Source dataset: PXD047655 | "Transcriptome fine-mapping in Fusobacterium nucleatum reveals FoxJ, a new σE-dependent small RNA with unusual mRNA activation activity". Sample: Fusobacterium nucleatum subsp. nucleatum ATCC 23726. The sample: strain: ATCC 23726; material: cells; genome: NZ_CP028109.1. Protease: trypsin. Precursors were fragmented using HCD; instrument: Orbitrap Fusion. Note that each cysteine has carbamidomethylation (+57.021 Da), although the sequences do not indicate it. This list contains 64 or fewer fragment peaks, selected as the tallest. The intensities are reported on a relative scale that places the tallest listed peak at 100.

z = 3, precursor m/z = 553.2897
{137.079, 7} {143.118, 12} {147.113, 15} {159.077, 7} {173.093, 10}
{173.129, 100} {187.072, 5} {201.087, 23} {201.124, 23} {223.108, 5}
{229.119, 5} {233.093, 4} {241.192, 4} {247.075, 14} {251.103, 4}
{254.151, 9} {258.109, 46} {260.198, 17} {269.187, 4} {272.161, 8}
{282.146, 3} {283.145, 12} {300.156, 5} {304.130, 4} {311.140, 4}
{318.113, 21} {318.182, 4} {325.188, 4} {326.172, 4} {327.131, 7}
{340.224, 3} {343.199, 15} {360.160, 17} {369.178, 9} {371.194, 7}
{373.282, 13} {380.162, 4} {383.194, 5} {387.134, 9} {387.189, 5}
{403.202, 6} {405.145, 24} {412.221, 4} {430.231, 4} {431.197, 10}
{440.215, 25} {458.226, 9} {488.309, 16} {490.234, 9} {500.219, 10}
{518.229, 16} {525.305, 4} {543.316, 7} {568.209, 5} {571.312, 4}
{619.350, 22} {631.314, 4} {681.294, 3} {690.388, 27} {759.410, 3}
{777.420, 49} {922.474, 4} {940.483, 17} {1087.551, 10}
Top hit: SIAEGIFYSAMDLIK
ID confidence: 0.99
Modified residues: none
Chemical formula: C76H120N16O23S
Monoisotopic mass: 1656.8433 Da
Explained intensity: 80%
Protein match: Small ribosomal subunit protein uS7 (rpsG, Q8RIM0)
Residues: 37-51
Species: Fusobacterium nucleatum
Neutral mass: 1656.847 Da
Residues whose order the peaks leave open: S1-I2, E4-G5
Fragment ions: 147.11 is y1, 159.08 is internal SA, 173.09 is internal AE-28, 173.13 is a2, 187.07 is internal EG, 201.09 is internal AE, 201.12 is b2, 223.11 is internal YS-28, 229.12 is internal DL, 233.09 is internal YS-18, 247.08 is internal MD, 251.10 is internal YS, 254.15 is b3-18, 258.11 is internal AEG, 260.20 is y2, 272.16 is b3, 282.15 is internal EGI-18, 283.15 is internal FY-28, 300.16 is internal EGI, 311.14 is internal FY, 318.11 is internal AMD, 318.18 is internal GIF, 360.16 is internal MDL, 371.19 is internal IAEG, 373.28 is y3, 383.19 is b4-18, 405.15 is internal SAMD, 430.23 is a5, 431.20 is internal AMDL, 440.22 is b5-18, 458.23 is b5, 488.31 is y4, 543.32 is a6, 571.31 is b6, 619.35 is y5, 690.39 is y6, 759.41 is y7-18, 777.42 is y7, 922.47 is y8-18, 940.48 is y8, 1087.55 is y9